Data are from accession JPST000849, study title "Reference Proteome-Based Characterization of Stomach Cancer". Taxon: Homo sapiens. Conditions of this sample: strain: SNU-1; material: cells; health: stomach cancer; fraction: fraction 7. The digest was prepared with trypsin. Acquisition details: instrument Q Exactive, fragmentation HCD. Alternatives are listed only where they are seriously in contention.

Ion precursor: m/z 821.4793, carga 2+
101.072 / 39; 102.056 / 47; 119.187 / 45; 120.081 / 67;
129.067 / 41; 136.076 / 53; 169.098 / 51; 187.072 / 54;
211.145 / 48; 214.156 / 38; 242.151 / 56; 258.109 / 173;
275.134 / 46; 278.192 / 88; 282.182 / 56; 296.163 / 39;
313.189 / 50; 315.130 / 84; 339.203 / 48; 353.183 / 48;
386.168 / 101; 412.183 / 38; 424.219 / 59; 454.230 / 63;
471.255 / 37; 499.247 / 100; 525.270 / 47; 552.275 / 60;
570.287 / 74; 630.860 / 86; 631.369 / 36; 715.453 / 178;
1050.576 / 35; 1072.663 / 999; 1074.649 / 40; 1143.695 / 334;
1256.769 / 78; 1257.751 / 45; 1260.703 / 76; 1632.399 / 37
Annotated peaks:
1072.663 y9
1143.695 y10
715.453 y6
258.109 b3
386.168 b4
499.247 b5
278.192 y2
315.130 int. GEQ
1256.769 y11
570.287 b6
120.081 immonium F
552.275 b6-H2O
242.151 int. QL
282.182 int. LAP
187.072 int. GE
169.098 int. AP
313.189 int. QLA
339.203 int. LPQ
211.145 int. LP
102.056 immonium E
129.067 b2
101.072 a2
214.156 int. QL-CO
471.255 a5
Proposed peptides: {"AGEQLAPFLPQLVPR[+6.0201]": 0.99}
Intensity explained: 79%
Cleavages seen: 7 of 14
Organism: Homo sapiens
Neutral mass: 1640.944 Da